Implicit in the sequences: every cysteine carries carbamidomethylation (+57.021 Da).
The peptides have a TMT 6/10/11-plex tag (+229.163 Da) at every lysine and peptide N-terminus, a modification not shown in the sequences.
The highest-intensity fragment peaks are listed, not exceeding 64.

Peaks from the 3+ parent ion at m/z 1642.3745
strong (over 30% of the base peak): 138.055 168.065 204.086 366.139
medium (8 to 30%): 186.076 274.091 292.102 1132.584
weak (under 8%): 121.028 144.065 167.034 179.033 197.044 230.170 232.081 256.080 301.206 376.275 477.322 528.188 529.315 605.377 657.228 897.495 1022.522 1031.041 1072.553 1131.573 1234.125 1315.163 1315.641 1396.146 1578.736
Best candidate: ALDNSSLYAEYQTK plus an N-glycan near 2864 Da; its composition is open (very likely)
Precursor neutral mass: 4924.102 Da
Interpreted peaks:
mz,ion
138.055,oxonium HexNAc fragment
144.065,oxonium HexNAc fragment
168.065,oxonium HexNAc-2H2O
186.076,oxonium HexNAc-H2O
204.086,oxonium HexNAc
230.170,whole tag
301.206,b1
366.139,oxonium HexHexNAc
376.275,y1
477.322,y2
528.188,oxonium Hex2HexNAc
529.315,b3
605.377,y3
897.495,y5
1031.041,Y0++
1131.573,y7
1132.584,Y1++
1234.125,Y2++
1315.163,Y3++

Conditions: Source species: Equus caballus. The sample: material: saliva; mixed conditions: acute abdominal disease and healthy horses with pooled internal standard. Cleavage enzyme: trypsin. The mass spectrometer was Q Exactive Plus.